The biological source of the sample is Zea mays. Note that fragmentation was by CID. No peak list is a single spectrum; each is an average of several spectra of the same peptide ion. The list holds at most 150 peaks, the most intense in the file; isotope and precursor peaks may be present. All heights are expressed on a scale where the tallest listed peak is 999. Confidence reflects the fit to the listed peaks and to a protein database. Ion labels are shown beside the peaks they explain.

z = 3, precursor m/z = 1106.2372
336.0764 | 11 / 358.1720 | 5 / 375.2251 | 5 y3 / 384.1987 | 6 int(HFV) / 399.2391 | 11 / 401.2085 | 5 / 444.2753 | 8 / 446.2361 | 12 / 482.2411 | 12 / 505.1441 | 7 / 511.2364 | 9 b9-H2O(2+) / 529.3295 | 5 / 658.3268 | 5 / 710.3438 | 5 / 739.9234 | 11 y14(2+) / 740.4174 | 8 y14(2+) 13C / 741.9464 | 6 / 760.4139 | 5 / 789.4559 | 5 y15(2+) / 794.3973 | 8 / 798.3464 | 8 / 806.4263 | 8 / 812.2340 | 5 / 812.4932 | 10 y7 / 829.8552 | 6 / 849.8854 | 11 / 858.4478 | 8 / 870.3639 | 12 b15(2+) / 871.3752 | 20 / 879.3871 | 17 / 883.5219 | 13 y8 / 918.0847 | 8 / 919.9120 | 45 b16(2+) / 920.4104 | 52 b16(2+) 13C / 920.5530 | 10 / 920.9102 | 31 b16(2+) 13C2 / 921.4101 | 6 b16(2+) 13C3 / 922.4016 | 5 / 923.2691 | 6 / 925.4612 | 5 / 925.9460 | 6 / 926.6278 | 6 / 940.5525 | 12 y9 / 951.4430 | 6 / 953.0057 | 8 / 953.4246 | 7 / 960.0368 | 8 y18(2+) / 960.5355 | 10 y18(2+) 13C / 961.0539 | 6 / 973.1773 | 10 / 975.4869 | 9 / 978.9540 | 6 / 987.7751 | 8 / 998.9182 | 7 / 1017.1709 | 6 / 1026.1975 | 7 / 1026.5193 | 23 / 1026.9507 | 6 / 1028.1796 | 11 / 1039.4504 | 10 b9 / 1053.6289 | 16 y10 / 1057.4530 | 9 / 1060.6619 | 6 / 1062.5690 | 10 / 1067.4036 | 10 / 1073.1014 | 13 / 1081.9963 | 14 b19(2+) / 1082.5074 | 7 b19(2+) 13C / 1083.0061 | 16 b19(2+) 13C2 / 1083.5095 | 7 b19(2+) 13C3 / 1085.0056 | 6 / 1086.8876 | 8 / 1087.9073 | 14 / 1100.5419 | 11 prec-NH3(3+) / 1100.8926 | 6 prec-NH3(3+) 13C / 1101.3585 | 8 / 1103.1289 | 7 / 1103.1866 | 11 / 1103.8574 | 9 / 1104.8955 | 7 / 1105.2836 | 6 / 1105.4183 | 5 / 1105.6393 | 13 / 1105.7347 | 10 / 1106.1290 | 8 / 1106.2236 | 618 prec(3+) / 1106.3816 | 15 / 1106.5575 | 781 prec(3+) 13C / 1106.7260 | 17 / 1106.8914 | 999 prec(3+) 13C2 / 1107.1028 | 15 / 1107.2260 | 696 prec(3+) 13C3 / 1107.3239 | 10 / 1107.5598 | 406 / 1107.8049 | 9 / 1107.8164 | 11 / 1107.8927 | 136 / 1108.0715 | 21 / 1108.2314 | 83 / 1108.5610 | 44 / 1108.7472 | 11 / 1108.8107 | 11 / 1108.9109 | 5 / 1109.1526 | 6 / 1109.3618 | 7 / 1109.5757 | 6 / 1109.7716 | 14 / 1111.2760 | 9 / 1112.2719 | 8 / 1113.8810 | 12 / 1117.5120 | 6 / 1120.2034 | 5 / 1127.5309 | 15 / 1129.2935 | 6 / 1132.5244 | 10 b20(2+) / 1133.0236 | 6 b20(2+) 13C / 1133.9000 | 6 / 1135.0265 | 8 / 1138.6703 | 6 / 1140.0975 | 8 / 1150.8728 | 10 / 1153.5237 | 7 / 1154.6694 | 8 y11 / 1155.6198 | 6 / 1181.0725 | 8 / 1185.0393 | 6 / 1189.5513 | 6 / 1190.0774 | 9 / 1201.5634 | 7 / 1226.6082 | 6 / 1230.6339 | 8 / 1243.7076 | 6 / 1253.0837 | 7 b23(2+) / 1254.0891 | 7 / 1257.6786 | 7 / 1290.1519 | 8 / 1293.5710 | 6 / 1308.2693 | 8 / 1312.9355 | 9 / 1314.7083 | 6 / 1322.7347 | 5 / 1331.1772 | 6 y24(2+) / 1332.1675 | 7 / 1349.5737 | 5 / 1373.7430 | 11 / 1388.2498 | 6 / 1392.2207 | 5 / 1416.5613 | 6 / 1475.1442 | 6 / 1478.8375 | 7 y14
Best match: LGADWLHMDIMDGHFVPNLTIGAPVIQSLR (0.90)
Mods: none | Share of listed intensity explained: 68% | Cleavages seen: 11 of 29 | Order not fixed by the main ion series: L1-L6, H7-D9, I10-D12, G13-F15, P17-L19, P24-Q27, S28-R30